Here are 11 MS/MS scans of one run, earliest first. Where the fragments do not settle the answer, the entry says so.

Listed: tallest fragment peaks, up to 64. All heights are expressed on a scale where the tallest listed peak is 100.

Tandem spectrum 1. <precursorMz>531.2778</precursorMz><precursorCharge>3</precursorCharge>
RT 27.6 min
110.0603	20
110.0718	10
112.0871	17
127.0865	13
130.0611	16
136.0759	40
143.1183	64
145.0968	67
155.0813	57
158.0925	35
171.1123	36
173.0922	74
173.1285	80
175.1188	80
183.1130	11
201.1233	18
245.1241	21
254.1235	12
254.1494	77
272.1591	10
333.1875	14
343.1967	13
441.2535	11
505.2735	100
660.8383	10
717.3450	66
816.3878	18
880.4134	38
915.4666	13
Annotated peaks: [(112.0871, "imm. R-NH3"), (136.0759, "imm. Y"), (143.1183, "VA-CO internal"), (145.0968, "a2"), (155.0813, "b2-H2O"), (158.0925, "y1-NH3"), (171.1123, "VA internal"), (173.0922, "b2"), (173.1285, "TV-CO internal"), (175.1188, "y1"), (183.1130, "TV-H2O internal"), (201.1233, "TV internal"), (245.1241, "y2-NH3"), (254.1494, "b3-H2O"), (272.1591, "b3"), (333.1875, "y3"), (343.1967, "b4"), (441.2535, "AVNR internal"), (505.2735, "y5"), (660.8383, "y12^2+"), (717.3450, "y7"), (880.4134, "y8")]
Call: ATVAVNRYPDATASR (prob. 0.99)
Explained intensity: 90% | Bonds covered: 8 of 14 | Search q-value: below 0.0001 | Order taken from the database: A1-T2, V5-R7, P9-D10, A11-T12, A13-S14

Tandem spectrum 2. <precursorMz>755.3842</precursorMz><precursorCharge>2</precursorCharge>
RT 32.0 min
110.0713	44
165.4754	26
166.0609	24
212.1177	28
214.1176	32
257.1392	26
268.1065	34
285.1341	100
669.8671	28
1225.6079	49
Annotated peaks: [(110.0713, "imm. H"), (257.1392, "a2"), (285.1341, "b2"), (1225.6079, "y11")]
Call: FHPVFTAHPTEAR (prob. 0.60); else anything else (prob. 0.40)

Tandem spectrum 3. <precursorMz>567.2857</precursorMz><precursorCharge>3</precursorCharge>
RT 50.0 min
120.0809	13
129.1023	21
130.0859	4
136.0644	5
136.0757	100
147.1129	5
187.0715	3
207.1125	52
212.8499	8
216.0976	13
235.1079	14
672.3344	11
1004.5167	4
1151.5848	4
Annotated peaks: [(120.0809, "imm. F"), (129.1023, "y1-H2O"), (130.0859, "y1-NH3"), (136.0757, "imm. Y"), (147.1129, "y1"), (207.1125, "a2"), (216.0976, "SQ internal"), (235.1079, "b2"), (672.3344, "y6"), (1004.5167, "y9"), (1151.5848, "y10")]
Call: AYVSQFGFKGPDQQK (prob. 0.90)
Explained intensity: 94% | Bonds covered: 5 of 14 | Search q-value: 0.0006 | Order taken from the database: A1-Y2, V3-Q5, G7-K9, G10-Q14

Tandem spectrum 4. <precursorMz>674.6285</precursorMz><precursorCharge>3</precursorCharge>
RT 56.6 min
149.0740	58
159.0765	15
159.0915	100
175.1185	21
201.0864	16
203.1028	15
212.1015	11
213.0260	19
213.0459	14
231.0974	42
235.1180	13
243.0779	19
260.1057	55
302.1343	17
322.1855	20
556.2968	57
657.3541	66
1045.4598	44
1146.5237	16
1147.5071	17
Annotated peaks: [(159.0765, "TG internal"), (159.0915, "imm. W"), (175.1185, "y1"), (201.0864, "EA internal"), (203.1028, "TE-CO internal"), (231.0974, "TE internal"), (235.1180, "PH internal"), (243.0779, "b2-NH3"), (260.1057, "b2"), (302.1343, "TEA internal"), (322.1855, "y2"), (556.2968, "y4"), (657.3541, "y5"), (1045.4598, "y9"), (1146.5237, "y10")]
Call: MQTEAEWTGDTDTPHFR (prob. 0.90)
Explained intensity: 81% | Bonds covered: 7 of 16 | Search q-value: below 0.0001 | Order taken from the database: M1-Q2, T3-W7, G9-D12, P14-H15

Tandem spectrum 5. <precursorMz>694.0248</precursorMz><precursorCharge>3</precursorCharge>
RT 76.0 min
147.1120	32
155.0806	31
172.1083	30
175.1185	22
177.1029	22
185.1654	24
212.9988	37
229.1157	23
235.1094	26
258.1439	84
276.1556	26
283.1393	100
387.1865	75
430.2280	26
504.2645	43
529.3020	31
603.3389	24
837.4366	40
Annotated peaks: [(147.1120, "y1"), (155.0806, "b2-H2O"), (235.1094, "SF internal"), (258.1439, "y2-H2O"), (276.1556, "y2"), (283.1393, "PGQ internal"), (387.1865, "y3-H2O"), (430.2280, "b4"), (504.2645, "y4"), (529.3020, "b5"), (603.3389, "y5"), (837.4366, "y7")]
Call: ATKEVLGFDPGQSFVVEEK (prob. 0.90)
Explained intensity: 77% | Bonds covered: 7 of 18 | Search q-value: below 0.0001 | Order taken from the database: A1-E4, L6-Q12, S13-F14, V16-E17

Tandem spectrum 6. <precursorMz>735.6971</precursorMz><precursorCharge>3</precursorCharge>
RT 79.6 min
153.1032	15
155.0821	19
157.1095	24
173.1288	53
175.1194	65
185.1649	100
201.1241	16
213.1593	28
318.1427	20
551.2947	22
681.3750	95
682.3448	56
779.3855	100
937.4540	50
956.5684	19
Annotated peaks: [(155.0821, "PG internal"), (157.1095, "y1-H2O"), (175.1194, "y1"), (185.1649, "a2"), (213.1593, "b2"), (318.1427, "PGY internal"), (551.2947, "y4"), (682.3448, "y5"), (779.3855, "y6"), (937.4540, "y8")]
Call: VLNFDKAPGYYGTPMQFTR (prob. 0.90)
Explained intensity: 71% | Bonds covered: 6 of 18 | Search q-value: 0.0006 | Order taken from the database: V1-L2, N3-Y11, G12-T13, Q16-T18

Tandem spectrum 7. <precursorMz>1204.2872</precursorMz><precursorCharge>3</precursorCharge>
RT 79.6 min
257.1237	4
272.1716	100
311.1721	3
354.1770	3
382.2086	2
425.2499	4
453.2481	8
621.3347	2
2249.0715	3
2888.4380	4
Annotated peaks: [(257.1237, "b4"), (272.1716, "y2"), (354.1770, "b5"), (425.2499, "a6"), (453.2481, "b6"), (621.3347, "b8")]
Call: AGGAPVPAGATAAVPVAGVAASADDAVAPVTETGRPTDPR (prob. 0.60); else anything else (prob. 0.40)

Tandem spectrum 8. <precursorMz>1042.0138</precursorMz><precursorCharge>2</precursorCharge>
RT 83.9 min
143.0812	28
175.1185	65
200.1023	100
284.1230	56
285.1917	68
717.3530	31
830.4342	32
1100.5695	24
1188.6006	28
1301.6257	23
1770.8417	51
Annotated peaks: [(143.0812, "b2"), (175.1185, "y1"), (200.1023, "b3"), (284.1230, "PAD internal"), (717.3530, "y6"), (830.4342, "y7"), (1100.5695, "y10"), (1770.8417, "y16")]
Call: AAGLPADWNSGNVIAEQVDR (prob. 0.90)
Explained intensity: 77% | Bonds covered: 7 of 19 | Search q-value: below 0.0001 | Order taken from the database: P5-S10, G11-V13, A15-D19

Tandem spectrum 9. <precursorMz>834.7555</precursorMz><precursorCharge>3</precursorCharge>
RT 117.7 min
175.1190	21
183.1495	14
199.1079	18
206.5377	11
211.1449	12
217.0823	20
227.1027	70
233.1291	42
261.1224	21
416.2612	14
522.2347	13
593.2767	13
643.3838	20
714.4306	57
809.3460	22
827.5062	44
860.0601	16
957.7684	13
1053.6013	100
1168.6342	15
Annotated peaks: [(175.1190, "y1"), (183.1495, "PL-CO internal"), (199.1079, "PE-CO internal"), (211.1449, "PL internal"), (217.0823, "b2"), (227.1027, "PE internal"), (233.1291, "PY-CO internal"), (261.1224, "PY internal"), (416.2612, "y3"), (522.2347, "PYFN internal"), (643.3838, "y5"), (714.4306, "y6"), (809.3460, "b7"), (827.5062, "y7"), (1053.6013, "y9"), (1168.6342, "y10")]
Call: TDPYFNAPLSEVDPEIAQVLQR (prob. 0.90)
Explained intensity: 90% | Bonds covered: 9 of 21 | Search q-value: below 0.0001 | Order taken from the database: T1-D2, P3-A7, P8-V12, P14-E15, Q18-V19, L20-Q21

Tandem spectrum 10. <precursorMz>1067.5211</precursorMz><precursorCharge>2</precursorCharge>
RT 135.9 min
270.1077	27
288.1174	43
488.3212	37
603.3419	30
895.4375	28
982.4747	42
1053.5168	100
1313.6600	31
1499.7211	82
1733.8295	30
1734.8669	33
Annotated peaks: [(270.1077, "b3-H2O"), (288.1174, "b3"), (488.3212, "y4"), (603.3419, "y5"), (895.4375, "y7"), (982.4747, "y8"), (1053.5168, "y9"), (1313.6600, "y11"), (1499.7211, "y13"), (1733.8295, "y15")]
Call: ADTLSFGEFLASYEDLVTR (prob. 0.99)
Explained intensity: 93% | Bonds covered: 9 of 18 | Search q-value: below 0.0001 | Order taken from the database: A1-T3, S5-F6, G7-E8, F9-L10, Y13-E14, L16-R19

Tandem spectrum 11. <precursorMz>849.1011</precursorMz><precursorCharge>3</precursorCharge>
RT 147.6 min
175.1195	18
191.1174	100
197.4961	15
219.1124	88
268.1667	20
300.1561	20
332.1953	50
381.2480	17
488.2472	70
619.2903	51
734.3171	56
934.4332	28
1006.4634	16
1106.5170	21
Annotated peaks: [(175.1195, "y1"), (191.1174, "a2"), (219.1124, "b2"), (268.1667, "PAV internal"), (300.1561, "LAD internal"), (332.1953, "b3"), (381.2480, "PAVL internal"), (488.2472, "y4"), (619.2903, "y5"), (734.3171, "y6"), (934.4332, "y8"), (1106.5170, "y10")]
Call: AFLADPAVLILDEATASLDMPSER (prob. 0.90)
Explained intensity: 95% | Bonds covered: 8 of 23 | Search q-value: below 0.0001 | Order taken from the database: A1-F2, A4-A14, T15-A16, S17-L18, P21-E23

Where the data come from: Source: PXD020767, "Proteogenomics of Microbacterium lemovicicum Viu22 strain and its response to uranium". The sample is from Microbacterium sp. LEw-1055. Sample conditions: strain: Viu22. Enzyme: trypsin. Instrument | Q Exactive HF.